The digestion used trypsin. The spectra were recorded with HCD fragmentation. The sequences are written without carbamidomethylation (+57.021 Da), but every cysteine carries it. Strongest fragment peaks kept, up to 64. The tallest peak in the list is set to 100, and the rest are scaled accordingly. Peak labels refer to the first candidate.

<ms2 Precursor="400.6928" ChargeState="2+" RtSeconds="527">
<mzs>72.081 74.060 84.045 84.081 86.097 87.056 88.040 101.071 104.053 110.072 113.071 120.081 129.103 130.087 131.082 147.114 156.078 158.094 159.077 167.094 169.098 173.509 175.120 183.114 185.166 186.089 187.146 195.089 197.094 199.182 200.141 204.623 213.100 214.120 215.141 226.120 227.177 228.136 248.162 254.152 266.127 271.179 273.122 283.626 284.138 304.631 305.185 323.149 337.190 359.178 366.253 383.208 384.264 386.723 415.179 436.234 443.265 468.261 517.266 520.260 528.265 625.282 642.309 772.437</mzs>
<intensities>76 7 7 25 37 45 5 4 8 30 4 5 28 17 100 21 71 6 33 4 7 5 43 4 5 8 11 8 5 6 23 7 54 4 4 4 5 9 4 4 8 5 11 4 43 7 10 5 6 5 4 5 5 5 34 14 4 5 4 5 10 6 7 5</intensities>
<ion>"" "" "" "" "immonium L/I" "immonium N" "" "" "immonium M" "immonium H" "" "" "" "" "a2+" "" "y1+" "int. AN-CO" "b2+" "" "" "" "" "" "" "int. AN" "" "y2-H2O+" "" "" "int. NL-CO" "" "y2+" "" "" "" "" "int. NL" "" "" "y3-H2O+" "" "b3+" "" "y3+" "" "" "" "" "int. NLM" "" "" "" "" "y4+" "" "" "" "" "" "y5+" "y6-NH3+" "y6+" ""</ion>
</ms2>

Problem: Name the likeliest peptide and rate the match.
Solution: SANLMAGH (prob. 99%)

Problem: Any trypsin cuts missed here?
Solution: Zero.